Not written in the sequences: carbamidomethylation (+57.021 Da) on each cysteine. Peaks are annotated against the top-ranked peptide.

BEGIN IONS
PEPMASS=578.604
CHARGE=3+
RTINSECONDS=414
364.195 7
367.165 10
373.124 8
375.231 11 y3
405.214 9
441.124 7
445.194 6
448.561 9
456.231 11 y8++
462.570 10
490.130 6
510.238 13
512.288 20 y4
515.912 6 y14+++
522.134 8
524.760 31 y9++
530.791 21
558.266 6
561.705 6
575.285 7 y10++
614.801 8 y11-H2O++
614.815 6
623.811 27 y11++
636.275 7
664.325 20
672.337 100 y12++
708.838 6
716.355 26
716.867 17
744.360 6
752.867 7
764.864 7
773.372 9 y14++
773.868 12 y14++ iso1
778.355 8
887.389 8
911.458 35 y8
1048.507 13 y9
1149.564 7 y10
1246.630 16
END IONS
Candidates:
1. STDSPPTHGQDVHVTR	0.99
Modified residues: none
Molecular formula: C71H112N24O27
Theoretical neutral mass: 1732.8129 Da
Intensity explained: 53%
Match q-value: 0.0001
Peptide ends: one end was not made by the enzyme

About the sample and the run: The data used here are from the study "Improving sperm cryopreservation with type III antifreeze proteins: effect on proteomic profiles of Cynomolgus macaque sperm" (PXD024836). Enzyme used for proteolysis: trypsin. Instrument = timsTOF Pro.